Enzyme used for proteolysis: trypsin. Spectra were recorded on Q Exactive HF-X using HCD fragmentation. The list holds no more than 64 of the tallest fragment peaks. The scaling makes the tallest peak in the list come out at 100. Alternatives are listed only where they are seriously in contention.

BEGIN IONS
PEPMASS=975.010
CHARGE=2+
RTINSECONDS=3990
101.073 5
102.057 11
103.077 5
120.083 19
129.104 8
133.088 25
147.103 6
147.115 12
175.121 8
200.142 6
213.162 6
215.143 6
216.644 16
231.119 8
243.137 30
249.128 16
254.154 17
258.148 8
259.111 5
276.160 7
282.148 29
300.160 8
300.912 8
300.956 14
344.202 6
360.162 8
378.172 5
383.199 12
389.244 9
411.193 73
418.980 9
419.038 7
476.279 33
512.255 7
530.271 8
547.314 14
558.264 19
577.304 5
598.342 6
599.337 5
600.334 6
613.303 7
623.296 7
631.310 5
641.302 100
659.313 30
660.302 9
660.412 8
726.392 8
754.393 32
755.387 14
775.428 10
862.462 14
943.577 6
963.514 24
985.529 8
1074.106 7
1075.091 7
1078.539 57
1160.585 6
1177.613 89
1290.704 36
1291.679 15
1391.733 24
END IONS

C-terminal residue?
Residue: lysine (K).

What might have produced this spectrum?
[Gln->pyro-Glu]-QGLEFTIVDTSDLASLEK
Est. probability: 99%
Other candidates: none

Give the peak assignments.
imm(Q) at 101.073, imm(E) at 102.057, imm(F) at 120.083, y1-H2O at 129.104, y1 at 147.115, internal-IV at 213.162, internal-TI at 215.143, internal-LE at 243.137, internal-FT at 249.128, a3 at 254.154, y2-H2O at 258.148, y2 at 276.160, b3 at 282.148, internal-GLE at 300.160, internal-EFT-H2O at 360.162, internal-EFT at 378.172, a4 at 383.199, y3 at 389.244, b4 at 411.193, y4 at 476.279, a5 at 530.271, y5 at 547.314, b5 at 558.264, b6-H2O at 641.302, b6 at 659.313, b7-H2O at 754.393, y7 at 775.428, y8 at 862.462, y9 at 963.514, y10 at 1078.539, y11-NH3 at 1160.585, y11 at 1177.613, y12 at 1290.704, y13 at 1391.733

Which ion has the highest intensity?
m/z 641.302 is identified as b6-H2O, representing the first 6 residues (QGLEFT), charge 1+ after loss of water.

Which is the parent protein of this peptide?
Cystathionine beta-lyase (CKN69_02740, A0A7Z8CZS8, Carnobacterium divergens), residues 112 to 129; the same sequence is also encoded elsewhere (other genes: 1).